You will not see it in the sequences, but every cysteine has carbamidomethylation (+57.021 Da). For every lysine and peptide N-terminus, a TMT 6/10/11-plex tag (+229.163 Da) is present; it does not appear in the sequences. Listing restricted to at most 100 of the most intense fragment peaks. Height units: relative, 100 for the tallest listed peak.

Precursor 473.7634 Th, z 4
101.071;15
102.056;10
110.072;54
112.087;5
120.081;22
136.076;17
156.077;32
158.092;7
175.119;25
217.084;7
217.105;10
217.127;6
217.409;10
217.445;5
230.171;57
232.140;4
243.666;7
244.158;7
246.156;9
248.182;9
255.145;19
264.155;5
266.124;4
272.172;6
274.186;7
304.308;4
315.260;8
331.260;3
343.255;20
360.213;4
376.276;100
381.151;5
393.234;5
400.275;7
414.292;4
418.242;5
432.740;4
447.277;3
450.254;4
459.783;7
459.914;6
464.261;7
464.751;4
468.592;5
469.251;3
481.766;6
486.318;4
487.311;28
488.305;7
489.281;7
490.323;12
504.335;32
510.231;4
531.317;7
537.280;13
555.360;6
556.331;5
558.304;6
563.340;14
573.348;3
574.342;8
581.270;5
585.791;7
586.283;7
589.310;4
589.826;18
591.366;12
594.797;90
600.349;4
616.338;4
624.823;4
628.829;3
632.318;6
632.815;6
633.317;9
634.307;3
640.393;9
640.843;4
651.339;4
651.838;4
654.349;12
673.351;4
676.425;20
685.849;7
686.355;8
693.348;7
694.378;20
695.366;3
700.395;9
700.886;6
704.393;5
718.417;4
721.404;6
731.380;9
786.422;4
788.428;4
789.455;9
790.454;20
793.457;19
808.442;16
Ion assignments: 376.276 (y1) | 504.335 (y2) | 591.366 (y3) | 343.255 (b1) | 490.323 (b2) | 721.404 (b5) | 808.442 (b6) | 537.280 (b8(2+)) | 594.797 (b9(2+)) | 651.339 (b10(2+)) | 487.311 (y2-17) | 244.158 (y2-17(2+)) | 574.342 (y3-17) | 693.348 (y11-17(2+)) | 585.791 (b9-18(2+)) | 586.283 (b9-17(2+)) | 685.849 (b11-18(2+)) | 315.260 (a1) | 266.124 (int(HQ)) | 381.151 (int(HQD)) | 101.071 (immonium Q) | 110.072 (immonium H) | 120.081 (immonium F) | 230.171 (whole tag) | 651.838 (b10(2+) iso1) | 686.355 (b11-18(2+) iso1)
Suggested sequence: IFSGSSHQDLSQK [99%]
Modified residues: only the fixed ones
Molecular formula: C77[13C]8H136N20[15N]2O26
Theoretical neutral mass: 1891.0205 Da
Matched intensity: 49%
Measured neutral mass: 1891.024 Da

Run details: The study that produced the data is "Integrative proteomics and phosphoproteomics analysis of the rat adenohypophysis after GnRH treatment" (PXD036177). Taxonomy: Rattus norvegicus. The sample: material: adenohypophysis; multiplexed conditions: negative control and GnRH (gonadorelin) treated. Digestion enzyme: trypsin. The fragmentation method was HCD, and the measurements were made on Q Exactive HF.